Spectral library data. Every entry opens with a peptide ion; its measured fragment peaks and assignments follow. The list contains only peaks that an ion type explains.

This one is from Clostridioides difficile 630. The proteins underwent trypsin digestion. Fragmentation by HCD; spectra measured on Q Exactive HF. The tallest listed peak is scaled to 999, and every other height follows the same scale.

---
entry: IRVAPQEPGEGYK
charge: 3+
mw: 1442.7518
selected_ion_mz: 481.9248
MZ: [101.072,102.056,129.103,130.087,136.076,147.113,155.082,187.072,220.653,226.119,244.093,253.167,258.109,269.179,270.193,284.124,310.178,325.661,333.210,341.147,355.161,367.199,369.261,397.730,412.304,440.299,478.228,496.241,504.209,537.352,553.262,632.301,637.415,650.315,665.410,761.346,766.460,777.420,779.362,794.451,890.396]
rel: [50,190,251,146,153,203,79,40,72,173,83,101,39,179,111,80,50,426,57,98,92,227,59,48,134,988,45,61,107,73,320,84,140,999,563,158,209,56,88,218,38]
annotation: ["imm Q","imm E","y1-H2O","y1-NH3","imm Y","y1","internal-PG","internal-GE","b4++","internal-PQ","internal-GEG","b2-NH3","internal-QE","b5++","b2","internal-EPG","y2","y6++","b6++","internal-PGEG","internal-PQE","y3","b3","b7++","a4","b4","y4-H2O","y4","internal-PGEGY","b5","y5","y6-H2O","a6","y6","b6","y7-H2O","a7","b7-NH3","y7","b7","y8-NH3"]
Confidence: confident

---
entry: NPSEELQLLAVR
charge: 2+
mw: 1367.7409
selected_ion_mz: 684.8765
MZ: [102.056,175.119,195.077,212.103,217.083,274.188,281.124,282.111,345.224,458.311,571.392,699.454,812.534,941.575,1052.608,1070.621,1139.650,1157.652]
rel: [78,649,378,509,117,116,83,225,608,419,587,819,748,808,129,999,152,758]
annotation: ["imm E","y1","b2-NH3","b2","internal-SE","y2","b3-H2O","b3-NH3","y3","y4","y5","y6","y7","y8","y9-H2O","y9","y10-H2O","y10"]
Confidence: confident

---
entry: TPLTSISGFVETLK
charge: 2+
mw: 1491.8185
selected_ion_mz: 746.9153
MZ: [120.081,129.103,130.087,147.113,171.113,187.145,199.108,215.140,260.197,294.182,312.192,395.231,490.287,589.363,793.447,880.479,993.555,1080.601,1181.643,1294.726]
rel: [789,879,257,267,791,123,711,245,147,449,593,133,207,116,474,893,424,845,999,187]
annotation: ["imm F","y1-H2O","y1-NH3","y1","a2","internal-LT-CO","b2","internal-LT","y2","b3-H2O","b3","b4-H2O","y4","y5","y7","y8","y9","y10","y11","y12"]
Confidence: confident

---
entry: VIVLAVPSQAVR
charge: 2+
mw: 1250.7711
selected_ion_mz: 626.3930
MZ: [143.118,171.113,175.119,185.128,185.165,197.129,213.160,284.197,295.139,312.228,313.150,326.246,329.188,383.265,384.189,425.315,468.356,483.253,496.349,560.315,639.353,640.343,657.369,756.437,827.475,940.558,1039.628]
rel: [12,13,93,34,555,20,744,281,11,289,23,45,41,160,42,50,27,24,91,31,28,67,999,356,593,420,325]
annotation: ["internal-AV-CO","internal-AV","y1","internal-LA","a2","internal-VP","b2","internal-VLA","internal-PSQ-H2O","b3","internal-PSQ","internal-IVL","y6++","internal-VLAV","internal-PSQA","b4","a5","internal-PSQAV","b5","y5","y6-H2O","y6-NH3","y6","y7","y8","y9","y10"]
Confidence: confident

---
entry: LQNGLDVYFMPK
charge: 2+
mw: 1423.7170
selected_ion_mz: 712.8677
MZ: [120.081,129.102,130.086,136.076,147.113,225.123,226.156,242.150,244.166,285.155,375.206,522.273,685.332,784.406,899.433,1069.533,1183.582]
rel: [316,604,110,175,138,478,100,621,999,82,314,168,290,291,449,138,466]
annotation: ["imm F","y1-H2O","y1-NH3","imm Y","y1","b2-NH3","y2-H2O","b2","y2","internal-NGL","y3","y4","y5","y6","y7","y9","y10"]
Confidence: confident